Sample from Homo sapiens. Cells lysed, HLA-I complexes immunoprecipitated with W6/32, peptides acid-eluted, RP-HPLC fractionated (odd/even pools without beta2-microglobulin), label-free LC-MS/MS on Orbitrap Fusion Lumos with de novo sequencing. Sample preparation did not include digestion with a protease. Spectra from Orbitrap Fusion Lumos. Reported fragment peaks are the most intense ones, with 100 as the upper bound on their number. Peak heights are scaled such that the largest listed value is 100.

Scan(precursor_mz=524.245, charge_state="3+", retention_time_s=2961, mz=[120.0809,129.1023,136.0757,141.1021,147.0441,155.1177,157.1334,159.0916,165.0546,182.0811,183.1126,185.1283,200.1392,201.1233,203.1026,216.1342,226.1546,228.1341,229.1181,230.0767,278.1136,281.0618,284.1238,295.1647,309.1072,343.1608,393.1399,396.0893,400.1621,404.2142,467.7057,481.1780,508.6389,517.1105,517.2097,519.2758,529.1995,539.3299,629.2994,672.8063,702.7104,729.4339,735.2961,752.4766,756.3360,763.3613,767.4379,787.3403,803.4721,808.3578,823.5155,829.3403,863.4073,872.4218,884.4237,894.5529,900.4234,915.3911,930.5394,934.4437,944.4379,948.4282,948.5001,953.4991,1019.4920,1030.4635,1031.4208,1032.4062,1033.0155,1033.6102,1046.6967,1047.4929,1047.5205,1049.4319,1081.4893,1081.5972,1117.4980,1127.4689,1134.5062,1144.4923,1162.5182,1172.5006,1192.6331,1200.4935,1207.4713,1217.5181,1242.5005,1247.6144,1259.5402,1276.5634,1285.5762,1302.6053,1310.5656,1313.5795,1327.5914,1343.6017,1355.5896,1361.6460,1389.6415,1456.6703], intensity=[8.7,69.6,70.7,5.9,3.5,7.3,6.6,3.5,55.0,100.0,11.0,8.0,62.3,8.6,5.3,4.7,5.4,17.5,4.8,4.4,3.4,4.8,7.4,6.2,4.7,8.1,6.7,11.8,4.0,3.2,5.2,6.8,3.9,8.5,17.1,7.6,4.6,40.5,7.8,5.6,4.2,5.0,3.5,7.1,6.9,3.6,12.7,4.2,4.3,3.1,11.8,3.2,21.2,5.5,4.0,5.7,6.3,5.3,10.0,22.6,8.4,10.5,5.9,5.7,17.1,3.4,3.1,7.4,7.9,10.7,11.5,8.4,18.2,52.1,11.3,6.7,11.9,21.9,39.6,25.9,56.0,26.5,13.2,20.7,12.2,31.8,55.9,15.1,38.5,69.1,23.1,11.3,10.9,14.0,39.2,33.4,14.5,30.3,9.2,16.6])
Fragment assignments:
182.0811: y1
295.1647: y2
944.4379: y7
1081.4893: y8
1343.6017: y10
1456.6703: y11
228.1341: b2
343.1608: b3
756.3360: b6
884.4237: b7
1047.4929: b8
1276.5634: b10
1389.6415: b11
1030.4635: b8-NH3
1144.4923: b9-NH3
1259.5402: b10-NH3
200.1392: a2
1019.4920: a8
1361.6460: a11
393.1399: internal-YND
400.1621: internal-DFH
120.0809: imm(F)
136.0757: imm(Y)
Suggested sequence: NLDFHEKYNDLY
Match confidence: 99%
Elemental formula: C72H99N17O23 | Calculated monoisotopic mass: 1569.7100 Da | Intensity explained: 35% | Cleavages seen: 10 of 11 | Taxon: Homo sapiens | Measured neutral mass: 1569.713 Da | Residues the ladder does not order: N9-D10